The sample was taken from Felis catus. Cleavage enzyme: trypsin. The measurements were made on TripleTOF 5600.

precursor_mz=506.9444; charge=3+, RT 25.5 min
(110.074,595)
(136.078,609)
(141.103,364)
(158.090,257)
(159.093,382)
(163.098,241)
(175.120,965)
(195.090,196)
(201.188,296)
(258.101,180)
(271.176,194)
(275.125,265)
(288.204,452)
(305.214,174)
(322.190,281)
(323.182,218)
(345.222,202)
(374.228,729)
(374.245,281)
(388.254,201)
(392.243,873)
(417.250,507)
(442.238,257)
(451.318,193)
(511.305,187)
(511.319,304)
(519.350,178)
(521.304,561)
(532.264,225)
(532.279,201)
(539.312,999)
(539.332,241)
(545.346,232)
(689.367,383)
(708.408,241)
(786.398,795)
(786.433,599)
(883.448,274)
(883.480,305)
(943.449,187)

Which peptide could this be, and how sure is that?
[iTRAQ8plex]-SFPPPGSAEGLR - confident, 99%

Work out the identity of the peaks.
| m/z | ion |
|---|---|
| 175.120 | y1 |
| 288.204 | y2 |
| 345.222 | y3 |
| 689.367 | y7 |
| 786.398 | y8 |
| 883.448 | y9 |
| 442.238 | y9^2 |
| 392.243 | b1 |
| 539.312 | b2 |
| 158.090 | y1-17 |
| 271.176 | y2-17 |
| 521.304 | b2-18 |
| 511.319 | a2 |
| 305.214 | intact tag |

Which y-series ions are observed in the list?
y1, y2, y3, y7, y8 and y9.